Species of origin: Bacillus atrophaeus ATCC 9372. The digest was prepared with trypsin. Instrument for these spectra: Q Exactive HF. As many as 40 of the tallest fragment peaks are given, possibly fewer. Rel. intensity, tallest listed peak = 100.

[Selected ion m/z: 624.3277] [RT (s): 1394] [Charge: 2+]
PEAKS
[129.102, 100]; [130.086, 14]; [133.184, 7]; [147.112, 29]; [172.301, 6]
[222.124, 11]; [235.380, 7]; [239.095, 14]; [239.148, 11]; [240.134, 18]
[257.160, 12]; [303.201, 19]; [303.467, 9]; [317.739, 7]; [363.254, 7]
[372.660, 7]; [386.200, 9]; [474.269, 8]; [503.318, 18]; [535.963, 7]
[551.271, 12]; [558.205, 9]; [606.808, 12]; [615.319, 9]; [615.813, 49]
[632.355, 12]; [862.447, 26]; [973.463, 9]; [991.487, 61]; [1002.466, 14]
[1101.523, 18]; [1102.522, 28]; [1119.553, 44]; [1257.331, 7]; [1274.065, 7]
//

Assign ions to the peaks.
y1-H2O = 129.102 | y1-NH3 = 130.086 | y1 = 147.112 | b2-H2O = 239.148 | b2-NH3 = 240.134 | b2 = 257.160 | y3 = 303.201 | b3 = 386.200 | y5 = 503.318 | b10 2+ = 551.271 | p-H2O 2+ = 615.319 | p-NH3 2+ = 615.813 | y6 = 632.355 | y8 = 862.447 | y9-H2O = 973.463 | y9 = 991.487 | b9 = 1002.466 | b10 = 1101.523 | y10-NH3 = 1102.522 | y10 = 1119.553

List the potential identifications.
KQETEESIGVK, probability 99%

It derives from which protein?
2-hydroxyacid dehydrogenase (BATR1942_15240, A0ABN3ZEP6), residues 182 to 192.

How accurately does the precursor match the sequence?
The theoretical m/z is 624.3275, which gives an error of +0.3 ppm.

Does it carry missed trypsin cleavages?
1 missed, following K1.